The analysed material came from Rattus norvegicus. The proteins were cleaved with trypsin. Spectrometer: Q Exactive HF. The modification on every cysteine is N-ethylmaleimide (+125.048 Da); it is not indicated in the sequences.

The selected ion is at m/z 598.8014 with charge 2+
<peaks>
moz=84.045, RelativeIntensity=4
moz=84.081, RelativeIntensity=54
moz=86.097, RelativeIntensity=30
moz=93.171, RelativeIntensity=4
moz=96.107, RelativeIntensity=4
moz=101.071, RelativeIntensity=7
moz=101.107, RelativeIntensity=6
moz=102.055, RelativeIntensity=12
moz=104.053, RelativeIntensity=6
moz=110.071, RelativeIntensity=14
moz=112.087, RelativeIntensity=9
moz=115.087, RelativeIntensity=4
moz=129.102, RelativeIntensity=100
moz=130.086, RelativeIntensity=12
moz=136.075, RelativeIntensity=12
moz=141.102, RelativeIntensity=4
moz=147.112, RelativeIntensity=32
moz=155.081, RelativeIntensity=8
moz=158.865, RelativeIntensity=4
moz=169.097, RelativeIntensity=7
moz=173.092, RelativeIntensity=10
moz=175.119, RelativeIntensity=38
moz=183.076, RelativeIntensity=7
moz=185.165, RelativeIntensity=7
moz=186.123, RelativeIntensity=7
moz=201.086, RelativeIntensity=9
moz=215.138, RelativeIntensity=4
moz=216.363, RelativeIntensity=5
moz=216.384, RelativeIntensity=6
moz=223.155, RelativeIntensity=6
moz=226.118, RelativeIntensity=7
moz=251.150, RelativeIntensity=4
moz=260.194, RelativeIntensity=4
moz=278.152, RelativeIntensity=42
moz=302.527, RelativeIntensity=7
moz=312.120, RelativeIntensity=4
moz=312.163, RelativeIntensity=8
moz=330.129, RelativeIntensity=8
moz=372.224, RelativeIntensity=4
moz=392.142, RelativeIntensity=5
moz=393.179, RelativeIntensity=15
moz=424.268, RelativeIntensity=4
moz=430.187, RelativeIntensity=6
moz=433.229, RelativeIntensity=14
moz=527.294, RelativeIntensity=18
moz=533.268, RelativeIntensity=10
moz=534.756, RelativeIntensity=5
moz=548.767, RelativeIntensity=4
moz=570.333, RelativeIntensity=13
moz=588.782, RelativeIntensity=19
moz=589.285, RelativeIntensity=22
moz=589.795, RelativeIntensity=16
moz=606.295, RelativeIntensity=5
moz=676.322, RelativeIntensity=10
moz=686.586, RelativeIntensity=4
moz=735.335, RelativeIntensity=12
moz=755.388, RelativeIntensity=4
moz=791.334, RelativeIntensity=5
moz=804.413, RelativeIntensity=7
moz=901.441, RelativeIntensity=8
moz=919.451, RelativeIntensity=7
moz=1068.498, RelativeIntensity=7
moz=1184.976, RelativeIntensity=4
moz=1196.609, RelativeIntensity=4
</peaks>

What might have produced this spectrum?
{"KGEDFVKN[Deamidated]MK": 0.99}

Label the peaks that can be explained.
imm(E-18) at 84.045; imm(K-17) at 84.081; a1 at 101.107; imm(E) at 102.055; imm(M) at 104.053; y1-18 at 129.102; y1-17 at 130.086; y1 at 147.112; b2-17 at 169.097; b2 at 186.123; y2 at 278.152; internal-EDF at 392.142; y3 at 393.179; b4 at 430.187; y9^2 at 534.756; p-18^2 at 589.795; b6 at 676.322; b7 at 804.413; b8-18 at 901.441; b8 at 919.451; y9 at 1068.498

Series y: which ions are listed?
y1, y2, y3 and y9.

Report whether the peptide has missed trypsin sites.
The count is 2, after K1 and K7.

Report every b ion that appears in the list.
b2, b4, b6, b7 and b8.